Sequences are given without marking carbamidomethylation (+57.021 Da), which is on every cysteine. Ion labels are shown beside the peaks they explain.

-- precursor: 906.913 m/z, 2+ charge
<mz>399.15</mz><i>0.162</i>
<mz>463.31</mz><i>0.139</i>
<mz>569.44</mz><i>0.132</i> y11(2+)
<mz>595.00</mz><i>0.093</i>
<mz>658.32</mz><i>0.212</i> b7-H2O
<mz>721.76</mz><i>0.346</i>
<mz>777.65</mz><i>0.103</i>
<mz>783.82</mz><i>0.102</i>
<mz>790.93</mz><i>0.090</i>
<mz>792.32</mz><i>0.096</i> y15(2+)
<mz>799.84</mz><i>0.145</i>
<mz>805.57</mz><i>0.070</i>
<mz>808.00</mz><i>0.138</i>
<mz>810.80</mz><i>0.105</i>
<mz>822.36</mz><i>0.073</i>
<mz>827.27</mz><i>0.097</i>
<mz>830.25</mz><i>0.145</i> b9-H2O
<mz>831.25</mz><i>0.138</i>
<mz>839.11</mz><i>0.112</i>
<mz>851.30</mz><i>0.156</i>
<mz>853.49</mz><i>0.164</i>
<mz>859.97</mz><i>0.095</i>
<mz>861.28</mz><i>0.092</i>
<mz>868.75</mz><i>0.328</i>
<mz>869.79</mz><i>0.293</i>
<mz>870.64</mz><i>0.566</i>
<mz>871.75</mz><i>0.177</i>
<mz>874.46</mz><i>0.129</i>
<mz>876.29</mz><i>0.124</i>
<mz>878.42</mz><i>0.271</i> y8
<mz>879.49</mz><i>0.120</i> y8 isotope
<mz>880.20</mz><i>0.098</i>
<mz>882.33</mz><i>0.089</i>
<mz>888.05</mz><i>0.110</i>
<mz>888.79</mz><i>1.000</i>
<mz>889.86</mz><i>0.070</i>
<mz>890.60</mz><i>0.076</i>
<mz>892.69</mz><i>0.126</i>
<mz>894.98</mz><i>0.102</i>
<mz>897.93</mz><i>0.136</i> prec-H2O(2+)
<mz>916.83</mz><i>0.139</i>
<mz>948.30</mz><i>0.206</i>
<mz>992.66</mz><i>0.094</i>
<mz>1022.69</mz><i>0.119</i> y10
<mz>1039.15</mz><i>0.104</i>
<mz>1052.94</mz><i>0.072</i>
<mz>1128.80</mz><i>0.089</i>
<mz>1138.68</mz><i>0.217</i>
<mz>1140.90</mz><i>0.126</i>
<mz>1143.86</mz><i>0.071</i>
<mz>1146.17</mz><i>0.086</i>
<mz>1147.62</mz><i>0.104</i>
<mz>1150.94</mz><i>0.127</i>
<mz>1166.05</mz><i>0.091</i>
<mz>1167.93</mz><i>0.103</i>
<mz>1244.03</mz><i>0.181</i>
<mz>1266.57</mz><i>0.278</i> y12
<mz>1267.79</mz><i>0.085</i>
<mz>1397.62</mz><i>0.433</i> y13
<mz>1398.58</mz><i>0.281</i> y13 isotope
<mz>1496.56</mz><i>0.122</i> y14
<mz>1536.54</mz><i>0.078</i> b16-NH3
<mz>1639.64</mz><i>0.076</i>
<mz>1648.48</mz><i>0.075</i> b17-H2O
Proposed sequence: TGASVMEDGSTDTTAELK (good)
Modified residues: none
Molecular formula: C72H121N19O33S
Calculated monoisotopic mass: 1811.8095 Da
Matched intensity: 25%
Bond coverage: 7 of 17
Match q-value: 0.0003
Species: Ceratopteris richardii
Measured neutral mass: 1811.811 Da

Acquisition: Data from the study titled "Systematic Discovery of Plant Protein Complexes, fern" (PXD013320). The sample comes from Ceratopteris richardii. Protein cleavage by trypsin. Acquisition instrument: Orbitrap Fusion. Low-resolution MS/MS; allow 0.5 m/z on fragment masses.